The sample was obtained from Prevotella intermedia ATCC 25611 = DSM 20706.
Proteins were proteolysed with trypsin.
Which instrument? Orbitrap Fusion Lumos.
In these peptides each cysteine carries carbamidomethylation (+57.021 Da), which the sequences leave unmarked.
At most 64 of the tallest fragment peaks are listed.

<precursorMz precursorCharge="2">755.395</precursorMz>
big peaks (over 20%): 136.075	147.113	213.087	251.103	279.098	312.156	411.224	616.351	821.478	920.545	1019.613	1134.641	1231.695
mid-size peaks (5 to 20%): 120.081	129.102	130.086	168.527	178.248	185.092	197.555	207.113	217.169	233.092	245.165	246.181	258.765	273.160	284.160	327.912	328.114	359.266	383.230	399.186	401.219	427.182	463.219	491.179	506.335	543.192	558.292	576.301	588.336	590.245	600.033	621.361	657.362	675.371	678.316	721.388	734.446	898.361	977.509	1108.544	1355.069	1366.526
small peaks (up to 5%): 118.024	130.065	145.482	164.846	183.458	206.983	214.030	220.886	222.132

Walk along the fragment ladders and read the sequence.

A neutral mass of 1508.775 Da follows from the precursor at m/z 755.395 with charge 2+.

y ions read from the C-terminal end; the starting point is water plus a proton (19.018):
y1 147.113: +128.095 = K
y2 246.181: +99.068 = V
y3 359.266: +113.085 = L/I
y4 506.335: +147.069 = F
y5 621.361: +115.026 = D
y6 734.446: +113.085 = L/I
y7 821.478: +87.032 = S
y8 920.545: +99.067 = V
y9 1019.613: +99.068 = V
y10 1134.641: +115.028 = D
y11 1231.695: +97.054 = P
The whole peptide (MH+) lies 278.09 above the last y ion, matching a gap that could be D + Y, or M + M(+15.99)

b series, reading in from the N-terminus, initial value a proton (1.007):
b2 279.098: +278.091 = a gap that could be D + Y, or F + M, or M + M(+15.99)
b4 491.179: +212.081 = a gap that could be D + P
b5 590.245: +99.066 = V

So far the sequence reads (278.091 Da)PDVVSLDFLVK, with masses in place of the unread parts. Mass does not tell L from I, so L stands for either.

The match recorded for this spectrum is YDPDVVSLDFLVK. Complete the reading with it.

278.091: YD, 278.090 by calculation
The peptide's calculated mass is 1508.776 Da.

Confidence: 99%
Annotated peaks: {"y1": 147.113, "y2": 246.181, "y3": 359.266, "y4": 506.335, "y5": 621.361, "y6": 734.446, "y7": 821.478, "y8": 920.545, "y9": 1019.613, "y10": 1134.641, "y11": 1231.695, "y11(2+)": 616.351, "b2": 279.098, "b4": 491.179, "b5": 590.245, "y1-H2O": 129.102, "y1-NH3": 130.086, "a2": 251.103, "DP-CO internal": 185.092, "DP internal": 213.087, "PDV internal": 312.156, "DPD internal": 328.114, "PDVV internal": 411.224, "DPDV internal": 427.182, "SLDF internal": 463.219, "immonium F": 120.081, "immonium Y": 136.075}